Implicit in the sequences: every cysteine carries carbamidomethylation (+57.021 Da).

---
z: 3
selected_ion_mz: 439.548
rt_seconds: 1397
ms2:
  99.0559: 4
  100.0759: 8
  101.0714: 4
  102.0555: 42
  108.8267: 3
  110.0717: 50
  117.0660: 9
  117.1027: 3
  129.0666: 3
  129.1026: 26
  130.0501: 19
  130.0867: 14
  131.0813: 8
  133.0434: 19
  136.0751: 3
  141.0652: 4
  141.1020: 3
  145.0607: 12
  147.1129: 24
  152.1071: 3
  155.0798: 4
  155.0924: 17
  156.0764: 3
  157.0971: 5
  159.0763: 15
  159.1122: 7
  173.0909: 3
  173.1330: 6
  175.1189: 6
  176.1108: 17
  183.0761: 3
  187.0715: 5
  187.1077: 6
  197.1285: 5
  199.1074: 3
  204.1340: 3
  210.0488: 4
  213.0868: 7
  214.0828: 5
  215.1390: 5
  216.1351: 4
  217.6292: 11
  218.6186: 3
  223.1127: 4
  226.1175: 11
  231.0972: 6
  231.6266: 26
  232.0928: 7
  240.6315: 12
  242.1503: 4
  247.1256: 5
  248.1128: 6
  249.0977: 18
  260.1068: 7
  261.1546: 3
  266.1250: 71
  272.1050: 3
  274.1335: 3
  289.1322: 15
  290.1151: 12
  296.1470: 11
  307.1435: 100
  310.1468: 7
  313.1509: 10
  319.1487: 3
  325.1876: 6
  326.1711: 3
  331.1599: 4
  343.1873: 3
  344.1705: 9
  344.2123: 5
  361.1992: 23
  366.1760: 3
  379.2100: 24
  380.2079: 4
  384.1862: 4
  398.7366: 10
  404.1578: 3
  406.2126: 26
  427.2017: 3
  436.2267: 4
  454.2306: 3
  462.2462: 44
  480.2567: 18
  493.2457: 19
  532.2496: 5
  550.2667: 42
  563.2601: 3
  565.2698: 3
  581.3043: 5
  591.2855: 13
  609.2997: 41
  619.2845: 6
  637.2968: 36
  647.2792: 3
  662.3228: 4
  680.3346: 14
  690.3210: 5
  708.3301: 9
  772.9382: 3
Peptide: HQLTEASGSVCK
Confidence in the match: almost certain, 99%
Monoisotopic mass: 1315.6190 Da
Intensity explained: 79%
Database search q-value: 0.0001
Observed mass: 1315.622 Da
Peak identities:
mz,ion
101.0714,Imm-Q
102.0555,Imm-E
110.0717,Imm-H
117.0660,internal-SG-CO
129.1026,y1-H2O
130.0867,y1-NH3
131.0813,internal-AS-CO
133.0434,Imm-C(cam)
141.0652,internal-AS-H2O
145.0607,internal-SG
147.1129,y1
159.0763,internal-AS
159.1122,internal-SV-CO
187.1077,internal-SV
197.1285,internal-LT-H2O
213.0868,internal-TE-H2O
214.0828,internal-SGS-H2O
215.1390,internal-LT
231.0972,internal-TE
231.6266,b4-H2O²⁺
232.0928,internal-SGS
240.6315,b4²⁺
242.1503,internal-QL
247.1256,y4²⁺
248.1128,b2-H2O
249.0977,b2-NH3
260.1068,internal-VC
266.1250,b2
289.1322,y2-H2O
290.1151,y2-NH3
296.1470,b5-H2O²⁺
307.1435,y2
310.1468,y6-H2O²⁺
319.1487,y6²⁺
331.1599,internal-SGSV
361.1992,b3-H2O
379.2100,b3
384.1862,b7²⁺
404.1578,internal-GSVC
406.2126,y3
462.2462,b4-H2O
480.2567,b4
493.2457,y4
532.2496,y5-H2O
550.2667,y5
581.3043,a5
591.2855,b5-H2O
609.2997,b5
619.2845,y6-H2O
637.2968,y6
662.3228,b6-H2O
680.3346,b6
690.3210,y7-H2O
708.3301,y7

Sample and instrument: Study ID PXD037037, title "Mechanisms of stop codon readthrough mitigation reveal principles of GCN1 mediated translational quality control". Species in the dataset: Caenorhabditis elegans and Homo sapiens. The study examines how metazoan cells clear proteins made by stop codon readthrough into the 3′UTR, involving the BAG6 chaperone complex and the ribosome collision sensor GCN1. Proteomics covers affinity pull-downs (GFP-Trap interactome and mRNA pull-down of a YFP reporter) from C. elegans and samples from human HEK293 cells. For digestion, trypsin was used. Note that the data were acquired on Q Exactive HF with HCD fragmentation.